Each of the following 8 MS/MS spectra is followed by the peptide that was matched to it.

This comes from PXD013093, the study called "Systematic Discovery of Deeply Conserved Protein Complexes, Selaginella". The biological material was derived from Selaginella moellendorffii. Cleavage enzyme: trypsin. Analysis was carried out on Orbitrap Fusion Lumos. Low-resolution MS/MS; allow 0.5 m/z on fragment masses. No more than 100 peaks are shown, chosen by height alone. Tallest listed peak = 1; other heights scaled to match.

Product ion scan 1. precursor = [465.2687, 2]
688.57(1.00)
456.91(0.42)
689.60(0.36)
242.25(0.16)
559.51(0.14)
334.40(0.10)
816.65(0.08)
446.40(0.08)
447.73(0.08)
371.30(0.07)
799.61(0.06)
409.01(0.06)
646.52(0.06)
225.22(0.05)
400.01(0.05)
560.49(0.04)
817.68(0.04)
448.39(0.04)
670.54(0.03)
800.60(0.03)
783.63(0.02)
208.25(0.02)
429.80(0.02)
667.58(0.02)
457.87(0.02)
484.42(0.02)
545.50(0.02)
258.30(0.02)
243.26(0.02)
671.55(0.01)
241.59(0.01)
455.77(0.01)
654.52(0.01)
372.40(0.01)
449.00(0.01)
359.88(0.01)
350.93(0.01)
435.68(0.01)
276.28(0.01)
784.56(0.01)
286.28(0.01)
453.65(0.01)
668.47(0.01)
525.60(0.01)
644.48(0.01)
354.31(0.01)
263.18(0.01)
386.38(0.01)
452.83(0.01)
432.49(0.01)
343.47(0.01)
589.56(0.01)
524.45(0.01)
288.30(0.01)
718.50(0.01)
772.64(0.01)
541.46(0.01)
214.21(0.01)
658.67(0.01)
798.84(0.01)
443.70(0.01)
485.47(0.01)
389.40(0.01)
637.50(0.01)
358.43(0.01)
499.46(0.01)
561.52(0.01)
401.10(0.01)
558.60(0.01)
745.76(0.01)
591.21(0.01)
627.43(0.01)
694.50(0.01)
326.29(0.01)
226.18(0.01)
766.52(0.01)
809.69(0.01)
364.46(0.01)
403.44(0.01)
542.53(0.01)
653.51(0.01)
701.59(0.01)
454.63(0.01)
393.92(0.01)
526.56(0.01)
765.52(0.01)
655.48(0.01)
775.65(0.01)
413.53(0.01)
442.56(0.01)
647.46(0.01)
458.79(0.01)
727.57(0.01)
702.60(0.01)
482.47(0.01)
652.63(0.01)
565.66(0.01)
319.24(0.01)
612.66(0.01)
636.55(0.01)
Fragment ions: y4 (446.40) | y5 (559.51) | y6 (688.57) | y7 (816.65) | y7²⁺ (409.01) | b2 (242.25) | b3 (371.30) | b4 (484.42) | b7 (783.63) | y6-H2O (670.54) | y7-NH3 (799.61) | b2-NH3 (225.22) | b3 M+1 (372.40) | b4 M+1 (485.47) | y5 M+1 (560.49) | y6-H2O M+1 (671.55) | y6 M+1 (689.60) | b7 M+1 (784.56) | y7-NH3 M+1 (800.60) | y7 M+1 (817.68)
Best hit: LQELGLEK [firm, 99%]

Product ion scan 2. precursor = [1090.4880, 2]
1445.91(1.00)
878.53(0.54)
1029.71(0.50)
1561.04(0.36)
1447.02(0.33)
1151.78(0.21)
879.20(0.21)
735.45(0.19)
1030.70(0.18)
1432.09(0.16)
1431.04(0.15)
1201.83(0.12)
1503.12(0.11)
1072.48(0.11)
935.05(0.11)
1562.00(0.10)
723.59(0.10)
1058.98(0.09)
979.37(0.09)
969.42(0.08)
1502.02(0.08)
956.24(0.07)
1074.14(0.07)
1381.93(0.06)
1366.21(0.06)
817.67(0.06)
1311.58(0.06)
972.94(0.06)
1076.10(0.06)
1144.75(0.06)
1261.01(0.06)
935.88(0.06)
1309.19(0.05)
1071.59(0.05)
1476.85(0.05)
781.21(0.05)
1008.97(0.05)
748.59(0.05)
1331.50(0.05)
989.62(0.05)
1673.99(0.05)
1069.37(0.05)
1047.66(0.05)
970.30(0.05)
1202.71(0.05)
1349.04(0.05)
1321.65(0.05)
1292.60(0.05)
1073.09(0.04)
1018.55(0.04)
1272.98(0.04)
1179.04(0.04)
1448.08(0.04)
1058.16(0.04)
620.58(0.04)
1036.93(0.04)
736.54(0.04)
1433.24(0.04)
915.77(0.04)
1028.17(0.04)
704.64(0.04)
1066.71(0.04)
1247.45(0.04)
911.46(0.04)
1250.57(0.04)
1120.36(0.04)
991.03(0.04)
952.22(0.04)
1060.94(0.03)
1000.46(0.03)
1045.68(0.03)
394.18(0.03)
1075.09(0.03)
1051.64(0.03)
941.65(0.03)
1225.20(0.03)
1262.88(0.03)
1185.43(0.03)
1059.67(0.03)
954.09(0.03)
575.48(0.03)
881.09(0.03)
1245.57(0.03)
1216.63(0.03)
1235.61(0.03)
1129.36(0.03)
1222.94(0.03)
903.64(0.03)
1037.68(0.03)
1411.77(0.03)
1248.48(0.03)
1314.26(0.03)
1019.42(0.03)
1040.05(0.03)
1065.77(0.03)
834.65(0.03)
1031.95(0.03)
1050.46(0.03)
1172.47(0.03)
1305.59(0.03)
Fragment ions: y5 (575.48) | y6 (704.64) | y7 (817.67) | y9 (1029.71) | y10 (1144.75) | y11 (1201.83) | y13 (1445.91) | y13²⁺ (723.59) | y14 (1561.04) | y15 (1673.99) | b5 (620.58) | b6 (735.45) | b8 (979.37) | b10 (1151.78) | b13 (1476.85) | b9-H2O (1018.55) | b6 M+1 (736.54) | b9-H2O M+1 (1019.42) | y9 M+1 (1030.70) | y11 M+1 (1202.71) | y13 M+1 (1447.02) | y14 M+1 (1562.00)
Best hit: YDDLLDPM[+15.9949]GDPDLEEALSR [firm, 99%]

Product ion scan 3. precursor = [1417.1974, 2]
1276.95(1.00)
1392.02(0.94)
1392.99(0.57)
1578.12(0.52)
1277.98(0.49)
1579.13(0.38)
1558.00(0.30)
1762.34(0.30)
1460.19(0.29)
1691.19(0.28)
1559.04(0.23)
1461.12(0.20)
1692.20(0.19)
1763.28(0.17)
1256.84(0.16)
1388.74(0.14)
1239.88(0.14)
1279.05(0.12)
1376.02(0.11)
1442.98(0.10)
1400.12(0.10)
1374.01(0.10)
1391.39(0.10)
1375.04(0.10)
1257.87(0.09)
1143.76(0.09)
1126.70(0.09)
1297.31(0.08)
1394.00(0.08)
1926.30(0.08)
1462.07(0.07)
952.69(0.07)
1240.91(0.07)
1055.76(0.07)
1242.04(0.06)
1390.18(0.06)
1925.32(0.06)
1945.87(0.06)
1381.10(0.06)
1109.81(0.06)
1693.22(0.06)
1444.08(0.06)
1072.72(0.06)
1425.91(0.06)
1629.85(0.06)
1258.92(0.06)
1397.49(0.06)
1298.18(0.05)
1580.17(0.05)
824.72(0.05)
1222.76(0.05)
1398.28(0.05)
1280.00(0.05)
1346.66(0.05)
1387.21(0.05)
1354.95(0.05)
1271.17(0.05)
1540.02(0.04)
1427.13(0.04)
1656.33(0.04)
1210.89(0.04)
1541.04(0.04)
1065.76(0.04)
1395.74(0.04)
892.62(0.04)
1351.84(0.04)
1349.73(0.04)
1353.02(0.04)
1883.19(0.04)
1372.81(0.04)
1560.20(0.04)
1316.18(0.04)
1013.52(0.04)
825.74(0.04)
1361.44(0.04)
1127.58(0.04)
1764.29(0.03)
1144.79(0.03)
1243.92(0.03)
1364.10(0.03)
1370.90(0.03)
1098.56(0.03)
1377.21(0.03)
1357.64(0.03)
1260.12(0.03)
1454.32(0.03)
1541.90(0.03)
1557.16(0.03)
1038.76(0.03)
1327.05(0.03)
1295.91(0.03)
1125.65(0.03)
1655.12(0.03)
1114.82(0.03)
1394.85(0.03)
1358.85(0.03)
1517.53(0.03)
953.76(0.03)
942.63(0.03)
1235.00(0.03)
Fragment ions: y7 (824.72) | y8 (952.69) | y11 (1276.95) | y12 (1392.02) | y13 (1578.12) | y14 (1691.19) | y15 (1762.34) | y16 (1925.32) | y21²⁺ (1243.92) | b9 (1072.72) | b10 (1143.76) | b11 (1256.84) | b12 (1442.98) | b13 (1558.00) | b14 (1655.12) | y12-H2O (1374.01) | b8-NH3 (892.62) | b9-NH3 (1055.76) | b10-NH3 (1126.70) | b11-NH3 (1239.88) | b12-NH3 (1425.91) | b13-H2O (1540.02) | y8 M+1 (953.76) | b10-NH3 M+1 (1127.58) | b10 M+1 (1144.79) | b11-NH3 M+1 (1240.91) | b11 M+1 (1257.87) | y11 M+1 (1277.98) | y12-H2O M+1 (1375.04) | y12 M+1 (1392.99) | b12 M+1 (1444.08) | b13 M+1 (1559.04) | y13 M+1 (1579.13) | y14 M+1 (1692.20) | y15 M+1 (1763.28) | y16 M+1 (1926.30)
Best hit: IYAFNEGNYALWDPNLQSYINSLK [firm, 99%]

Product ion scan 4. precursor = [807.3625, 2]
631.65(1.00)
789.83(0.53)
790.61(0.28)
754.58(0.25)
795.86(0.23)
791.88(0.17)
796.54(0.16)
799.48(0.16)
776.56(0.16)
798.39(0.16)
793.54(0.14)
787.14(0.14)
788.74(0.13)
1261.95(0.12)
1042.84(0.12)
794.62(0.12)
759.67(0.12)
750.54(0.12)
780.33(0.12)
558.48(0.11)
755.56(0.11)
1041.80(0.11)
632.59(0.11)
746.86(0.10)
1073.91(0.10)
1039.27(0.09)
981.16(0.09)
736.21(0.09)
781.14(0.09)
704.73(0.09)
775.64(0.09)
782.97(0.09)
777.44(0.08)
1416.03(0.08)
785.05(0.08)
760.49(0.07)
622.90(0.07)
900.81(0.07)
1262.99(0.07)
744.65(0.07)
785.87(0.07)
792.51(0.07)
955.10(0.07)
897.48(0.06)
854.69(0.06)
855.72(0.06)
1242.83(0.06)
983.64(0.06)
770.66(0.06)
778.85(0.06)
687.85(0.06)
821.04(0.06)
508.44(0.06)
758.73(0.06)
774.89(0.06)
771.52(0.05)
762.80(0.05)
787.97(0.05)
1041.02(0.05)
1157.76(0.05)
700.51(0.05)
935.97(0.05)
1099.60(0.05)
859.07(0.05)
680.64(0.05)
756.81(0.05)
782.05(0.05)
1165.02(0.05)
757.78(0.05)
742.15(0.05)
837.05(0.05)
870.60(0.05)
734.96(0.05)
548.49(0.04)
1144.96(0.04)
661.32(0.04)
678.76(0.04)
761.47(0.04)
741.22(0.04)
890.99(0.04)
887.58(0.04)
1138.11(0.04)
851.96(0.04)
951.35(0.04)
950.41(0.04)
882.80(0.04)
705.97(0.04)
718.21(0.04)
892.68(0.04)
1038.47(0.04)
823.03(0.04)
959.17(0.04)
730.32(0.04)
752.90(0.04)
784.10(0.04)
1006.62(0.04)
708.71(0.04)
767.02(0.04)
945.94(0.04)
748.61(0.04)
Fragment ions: y5 (631.65) | b7 (741.22) | p-H2O²⁺ (798.39) | y5 M+1 (632.59)
Best hit: AQEEDPALEEEPEK [good, 90%]

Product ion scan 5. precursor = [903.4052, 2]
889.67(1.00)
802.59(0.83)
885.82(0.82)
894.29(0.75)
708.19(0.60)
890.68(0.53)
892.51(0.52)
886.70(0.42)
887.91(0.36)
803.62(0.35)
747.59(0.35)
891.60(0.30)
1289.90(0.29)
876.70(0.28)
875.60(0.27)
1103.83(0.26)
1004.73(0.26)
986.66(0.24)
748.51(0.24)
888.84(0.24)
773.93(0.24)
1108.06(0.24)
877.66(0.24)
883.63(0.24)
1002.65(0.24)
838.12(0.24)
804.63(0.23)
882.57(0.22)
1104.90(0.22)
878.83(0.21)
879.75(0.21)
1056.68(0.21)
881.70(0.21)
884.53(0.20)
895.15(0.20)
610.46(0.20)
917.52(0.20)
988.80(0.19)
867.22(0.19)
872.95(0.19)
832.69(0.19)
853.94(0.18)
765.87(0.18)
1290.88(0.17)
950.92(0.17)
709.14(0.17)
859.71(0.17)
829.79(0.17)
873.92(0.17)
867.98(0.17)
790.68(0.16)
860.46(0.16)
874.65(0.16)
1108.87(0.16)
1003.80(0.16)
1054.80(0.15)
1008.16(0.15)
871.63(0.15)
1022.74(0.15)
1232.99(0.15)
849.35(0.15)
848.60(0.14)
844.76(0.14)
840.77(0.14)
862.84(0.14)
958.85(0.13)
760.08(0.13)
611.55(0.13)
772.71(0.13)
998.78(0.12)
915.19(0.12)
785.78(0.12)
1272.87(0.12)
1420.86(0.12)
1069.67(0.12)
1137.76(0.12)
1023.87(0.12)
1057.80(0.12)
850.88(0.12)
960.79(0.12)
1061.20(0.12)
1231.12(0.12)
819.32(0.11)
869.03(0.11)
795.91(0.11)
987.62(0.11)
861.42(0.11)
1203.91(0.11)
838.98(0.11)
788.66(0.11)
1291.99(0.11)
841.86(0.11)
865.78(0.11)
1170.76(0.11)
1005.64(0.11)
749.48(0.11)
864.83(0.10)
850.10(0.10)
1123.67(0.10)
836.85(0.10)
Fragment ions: y6 (802.59) | y7 (889.67) | y8 (1002.65) | y9 (1103.83) | y10 (1232.99) | y11 (1289.90) | y12 (1420.86) | b9 (917.52) | b10 (1004.73) | b10-H2O (986.66) | p-H2O²⁺ (894.29) | y6 M+1 (803.62) | y7 M+1 (890.68) | y8 M+1 (1003.80) | b10 M+1 (1005.64) | y9 M+1 (1104.90) | y11 M+1 (1290.88)
Best hit: GQEAMGETLSPEQWDK [firm, 99%]

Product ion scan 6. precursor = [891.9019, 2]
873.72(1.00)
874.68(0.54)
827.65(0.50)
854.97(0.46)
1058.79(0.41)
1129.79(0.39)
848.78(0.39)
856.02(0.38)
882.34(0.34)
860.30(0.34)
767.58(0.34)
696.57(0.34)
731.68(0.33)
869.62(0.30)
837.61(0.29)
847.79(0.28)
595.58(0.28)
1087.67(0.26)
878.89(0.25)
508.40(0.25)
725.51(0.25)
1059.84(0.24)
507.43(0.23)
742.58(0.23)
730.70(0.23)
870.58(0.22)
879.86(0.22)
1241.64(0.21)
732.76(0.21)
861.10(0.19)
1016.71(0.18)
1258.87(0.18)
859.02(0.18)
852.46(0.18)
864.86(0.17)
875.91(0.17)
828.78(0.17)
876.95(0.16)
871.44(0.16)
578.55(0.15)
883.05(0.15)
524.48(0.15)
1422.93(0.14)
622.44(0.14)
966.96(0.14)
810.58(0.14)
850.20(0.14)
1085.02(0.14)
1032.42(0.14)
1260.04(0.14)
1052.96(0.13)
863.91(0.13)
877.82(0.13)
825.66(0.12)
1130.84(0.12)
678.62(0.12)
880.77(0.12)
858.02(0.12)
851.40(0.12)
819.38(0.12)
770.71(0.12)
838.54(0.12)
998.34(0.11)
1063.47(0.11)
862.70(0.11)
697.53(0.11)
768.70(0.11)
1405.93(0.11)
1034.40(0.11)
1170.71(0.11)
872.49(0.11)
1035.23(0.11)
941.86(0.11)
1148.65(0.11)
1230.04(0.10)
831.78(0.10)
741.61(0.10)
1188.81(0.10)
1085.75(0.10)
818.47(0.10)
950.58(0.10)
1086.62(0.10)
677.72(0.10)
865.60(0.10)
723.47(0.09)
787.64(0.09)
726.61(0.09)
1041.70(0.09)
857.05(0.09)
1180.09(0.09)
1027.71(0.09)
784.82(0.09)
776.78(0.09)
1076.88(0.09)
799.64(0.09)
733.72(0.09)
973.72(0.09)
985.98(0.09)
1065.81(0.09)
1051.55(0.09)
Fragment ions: y4 (524.48) | y5 (595.58) | y6 (696.57) | y7 (767.58) | y9 (1058.79) | y10 (1129.79) | y11 (1258.87) | y12 (1405.93) | b6 (725.51) | b9 (1087.67) | y9-NH3 (1041.70) | b10-H2O (1170.71) | b4-H2O or y4-NH3 (507.43) | p-H2O²⁺ (883.05) | b6 M+1 (726.61) | y7 M+1 (768.70) | y9 M+1 (1059.84) | y10 M+1 (1130.84) | y11 M+1 (1260.04)
Best hit: FDDFEAYQATAYSVR [firm, 99%]

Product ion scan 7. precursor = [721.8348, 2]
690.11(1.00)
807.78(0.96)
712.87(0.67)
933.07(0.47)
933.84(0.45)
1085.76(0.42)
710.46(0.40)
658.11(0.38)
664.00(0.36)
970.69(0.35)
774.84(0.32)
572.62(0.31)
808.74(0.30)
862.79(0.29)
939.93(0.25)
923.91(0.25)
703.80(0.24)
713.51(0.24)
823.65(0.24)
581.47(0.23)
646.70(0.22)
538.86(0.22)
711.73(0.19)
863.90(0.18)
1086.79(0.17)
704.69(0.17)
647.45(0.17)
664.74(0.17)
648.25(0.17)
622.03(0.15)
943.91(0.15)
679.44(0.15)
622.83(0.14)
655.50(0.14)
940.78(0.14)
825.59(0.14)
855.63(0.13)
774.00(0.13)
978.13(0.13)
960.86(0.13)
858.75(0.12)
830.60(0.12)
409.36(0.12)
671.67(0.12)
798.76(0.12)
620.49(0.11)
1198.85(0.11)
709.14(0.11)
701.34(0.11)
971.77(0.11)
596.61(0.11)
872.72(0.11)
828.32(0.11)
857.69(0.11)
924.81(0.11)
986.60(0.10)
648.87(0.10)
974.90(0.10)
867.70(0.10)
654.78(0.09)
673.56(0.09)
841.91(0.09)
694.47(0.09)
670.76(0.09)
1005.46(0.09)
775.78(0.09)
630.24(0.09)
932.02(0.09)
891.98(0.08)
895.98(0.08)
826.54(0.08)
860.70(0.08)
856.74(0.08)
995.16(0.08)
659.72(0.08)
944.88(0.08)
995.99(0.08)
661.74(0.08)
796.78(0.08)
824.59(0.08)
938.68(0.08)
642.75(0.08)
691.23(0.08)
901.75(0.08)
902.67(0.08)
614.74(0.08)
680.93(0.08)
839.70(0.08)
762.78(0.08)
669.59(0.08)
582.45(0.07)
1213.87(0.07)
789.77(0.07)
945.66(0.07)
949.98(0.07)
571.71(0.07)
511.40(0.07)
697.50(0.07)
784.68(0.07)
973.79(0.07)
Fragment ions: y3 (409.36) | y5 (581.47) | y6 (710.46) | y7 (823.65) | y8 (970.69) | y9 (1085.76) | y10 (1198.85) | b5 (620.49) | b7 (862.79) | b8-H2O (901.75) | p-H2O²⁺ (712.87) | y5 M+1 (582.45) | y7 M+1 (824.59) | b7 M+1 (863.90) | y8 M+1 (971.77) | y9 M+1 (1086.79)
Best hit: M[+15.9949]PLDFLEGDSFR [firm, 99%]

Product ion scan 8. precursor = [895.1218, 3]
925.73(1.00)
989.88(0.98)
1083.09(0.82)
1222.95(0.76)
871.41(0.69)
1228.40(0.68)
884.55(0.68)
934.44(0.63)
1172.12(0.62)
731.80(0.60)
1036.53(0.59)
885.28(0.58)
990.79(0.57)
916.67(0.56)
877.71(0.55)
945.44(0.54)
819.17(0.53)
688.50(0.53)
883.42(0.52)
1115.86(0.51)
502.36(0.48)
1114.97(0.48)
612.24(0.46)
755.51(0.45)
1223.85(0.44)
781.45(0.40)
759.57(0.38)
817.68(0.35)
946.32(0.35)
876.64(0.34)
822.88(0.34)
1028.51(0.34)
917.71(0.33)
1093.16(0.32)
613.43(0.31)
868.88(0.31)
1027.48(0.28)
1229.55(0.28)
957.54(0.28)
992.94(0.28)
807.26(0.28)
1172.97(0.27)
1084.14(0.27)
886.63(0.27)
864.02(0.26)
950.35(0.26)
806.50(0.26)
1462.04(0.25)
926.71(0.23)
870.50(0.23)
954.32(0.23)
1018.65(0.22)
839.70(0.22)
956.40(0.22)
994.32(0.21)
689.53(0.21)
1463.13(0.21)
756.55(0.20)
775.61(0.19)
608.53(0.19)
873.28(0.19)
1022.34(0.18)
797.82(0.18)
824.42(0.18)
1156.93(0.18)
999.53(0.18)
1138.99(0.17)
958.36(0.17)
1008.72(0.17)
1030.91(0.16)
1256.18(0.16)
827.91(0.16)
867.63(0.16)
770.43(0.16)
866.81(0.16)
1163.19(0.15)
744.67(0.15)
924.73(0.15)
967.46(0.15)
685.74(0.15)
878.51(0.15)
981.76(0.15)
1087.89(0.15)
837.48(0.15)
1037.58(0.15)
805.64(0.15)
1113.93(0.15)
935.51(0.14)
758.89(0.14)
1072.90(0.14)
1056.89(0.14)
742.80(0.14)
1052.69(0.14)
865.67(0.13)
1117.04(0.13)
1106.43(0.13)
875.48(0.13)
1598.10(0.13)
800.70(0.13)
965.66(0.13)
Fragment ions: y5 (608.53) | y6 (755.51) | y8 (925.73) | y11 (1222.95) | y11²⁺ (612.24) | y12²⁺ (685.74) | y13²⁺ (742.80) | y14²⁺ (806.50) | y16²⁺ (884.55) | y17²⁺ (934.44) | y21²⁺ (1156.93) | b7 (817.68) | b8 (916.67) | b10 (1072.90) | b13 (1462.04) | b13²⁺ (731.80) | b21-H2O²⁺ (1115.86) | y6 M+1 (756.55) | b8 M+1 (917.71) | y8 M+1 (926.71) | y11 M+1 (1223.85) | b13 M+1 (1463.13)
Best hit: ELEQIGFVGVQNFPTVGLFDGNFR [firm, 99%]